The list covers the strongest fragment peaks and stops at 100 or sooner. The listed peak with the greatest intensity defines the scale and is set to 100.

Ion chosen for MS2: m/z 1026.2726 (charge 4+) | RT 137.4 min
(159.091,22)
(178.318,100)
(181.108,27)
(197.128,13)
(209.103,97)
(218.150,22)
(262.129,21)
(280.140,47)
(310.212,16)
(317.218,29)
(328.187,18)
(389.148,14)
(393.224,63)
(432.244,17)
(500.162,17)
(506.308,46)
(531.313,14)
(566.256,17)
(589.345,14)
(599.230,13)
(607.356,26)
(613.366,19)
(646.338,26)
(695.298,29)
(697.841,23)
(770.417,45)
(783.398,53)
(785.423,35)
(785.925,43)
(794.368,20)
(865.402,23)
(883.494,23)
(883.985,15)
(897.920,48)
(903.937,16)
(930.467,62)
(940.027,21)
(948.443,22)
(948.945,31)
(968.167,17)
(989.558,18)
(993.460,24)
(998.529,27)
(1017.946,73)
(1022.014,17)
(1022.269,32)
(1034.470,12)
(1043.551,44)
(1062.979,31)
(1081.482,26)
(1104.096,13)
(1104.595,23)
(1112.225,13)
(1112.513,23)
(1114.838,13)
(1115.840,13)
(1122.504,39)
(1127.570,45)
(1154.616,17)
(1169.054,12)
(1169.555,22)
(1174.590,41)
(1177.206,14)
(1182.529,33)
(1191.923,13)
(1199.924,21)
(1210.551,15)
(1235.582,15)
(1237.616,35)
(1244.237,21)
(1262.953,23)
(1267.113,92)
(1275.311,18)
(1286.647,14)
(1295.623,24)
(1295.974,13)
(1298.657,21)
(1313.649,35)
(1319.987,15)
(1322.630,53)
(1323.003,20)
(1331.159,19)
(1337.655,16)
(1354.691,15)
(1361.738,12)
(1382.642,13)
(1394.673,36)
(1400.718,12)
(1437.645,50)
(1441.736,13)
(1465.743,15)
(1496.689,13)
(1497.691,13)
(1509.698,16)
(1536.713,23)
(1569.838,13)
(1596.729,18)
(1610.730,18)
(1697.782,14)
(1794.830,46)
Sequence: HAAILTYIDEWKKPVLVGGDTPTSDGYMLFHDVDVAK, 50% / HAAILTYIDEWKKPVIVGGDTPTSDGYMLFHDVDVAK, 50%
The I/L forms fit the peaks equally well.
Explained peaks under the best match:
- 159.09: immonium W
- 181.11: a2
- 197.13: internal PV
- 209.10: b2
- 218.15: y2
- 262.13: b3-H2O
- 280.14: b3
- 310.21: internal PVL
- 317.22: y3
- 393.22: b4
- 432.24: y4
- 506.31: b5
- 531.31: y5
- 589.35: b6-H2O
- 607.36: b6
- 646.34: y6
- 697.84: y12(2+)
- 770.42: b7
- 783.40: y7
- 785.42: b13(2+)
- 785.93: b13(2+) isotope
- 883.49: b8
- 897.92: y16(2+)
- 930.47: y8
- 940.03: b16(2+)
- 948.44: y17(2+)
- 948.95: y17(2+) isotope
- 989.56: b17(2+)
- 998.53: b9
- 1022.01: precursor-NH3(4+)
- 1022.27: precursor-NH3(4+) isotope
- 1034.47: y19(2+)
- 1043.55: y9
- 1062.98: y20(2+)
- 1104.10: b20(2+)
- 1104.60: b20(2+) isotope
- 1112.51: y21(2+)
- 1127.57: b10
- 1154.62: b21(2+)
- 1169.05: y22(2+)
- 1169.56: y22(2+) isotope
- 1174.59: y10
- 1267.11: y24(2+)
- 1298.66: y35(3+)
- 1313.65: b11
- 1331.16: y25(2+)
- 1337.66: y11
- 1354.69: b25(2+)
- 1394.67: y12
- 1441.74: b12
- 1509.70: y13
- 1569.84: b13
- 1596.73: y14
- 1697.78: y15
- 1794.83: y16

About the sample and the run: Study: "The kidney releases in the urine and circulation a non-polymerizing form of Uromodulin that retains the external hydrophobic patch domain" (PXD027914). Experimental condition: organism: Homo sapiens; method: Orbitrap Fusion Lumos, trypsin digest, EThcD. Enzyme: trypsin. The spectra were recorded with HCD fragmentation.